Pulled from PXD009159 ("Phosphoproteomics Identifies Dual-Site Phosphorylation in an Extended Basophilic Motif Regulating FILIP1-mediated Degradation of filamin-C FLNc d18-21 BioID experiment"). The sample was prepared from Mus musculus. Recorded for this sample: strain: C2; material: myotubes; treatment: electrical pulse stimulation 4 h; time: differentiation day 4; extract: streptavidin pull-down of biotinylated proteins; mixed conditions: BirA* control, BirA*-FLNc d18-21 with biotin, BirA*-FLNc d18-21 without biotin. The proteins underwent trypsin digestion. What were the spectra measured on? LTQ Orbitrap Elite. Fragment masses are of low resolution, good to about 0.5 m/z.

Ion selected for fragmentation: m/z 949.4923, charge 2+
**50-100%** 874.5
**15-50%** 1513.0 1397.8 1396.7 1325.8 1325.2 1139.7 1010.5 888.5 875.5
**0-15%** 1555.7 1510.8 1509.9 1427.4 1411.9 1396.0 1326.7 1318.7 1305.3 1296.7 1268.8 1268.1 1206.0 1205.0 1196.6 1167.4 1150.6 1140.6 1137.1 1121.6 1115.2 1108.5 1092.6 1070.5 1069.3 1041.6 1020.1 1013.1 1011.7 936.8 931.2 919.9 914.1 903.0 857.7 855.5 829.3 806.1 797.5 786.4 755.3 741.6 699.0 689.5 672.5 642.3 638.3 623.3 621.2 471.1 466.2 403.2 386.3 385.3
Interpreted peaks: 386.3: y4 | 874.5: y8 | 1010.5: y9 +K(+8.01) | 1139.7: y10 +E | 1325.8: y11 +W | 1396.7: y12 +A | 699.0: y12^2+ | 1509.9: y13 +L | 806.1: y14^2+ +T | 855.5: y15^2+ +V | 888.5: b8 | 1397.8: b12 | 1513.0: b13 +D | 857.7: b16^2+ +GGS | 741.6: b7-H2O | 875.5: y8 isotope | 1011.7: y9 isotope | 1140.6: y10 isotope | 1326.7: y11 isotope | 1510.8: y13 isotope
Candidates, best first:
#1 STVTLAWEK(+8.01)PLYDGGSR(+10.01): confident
Mods: a heavy SILAC label on K9 and a heavy SILAC label on R17
Backbone bonds with an ion: 11 of 16
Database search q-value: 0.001
Protein: Titin (Ttn, A2ASS6)
Position in protein: 31438-31454
Taxon: Mus musculus
Precursor neutral mass: 1896.970 Da
Order not shown by the fragments: S1-T2, P10-Y12, G14-S16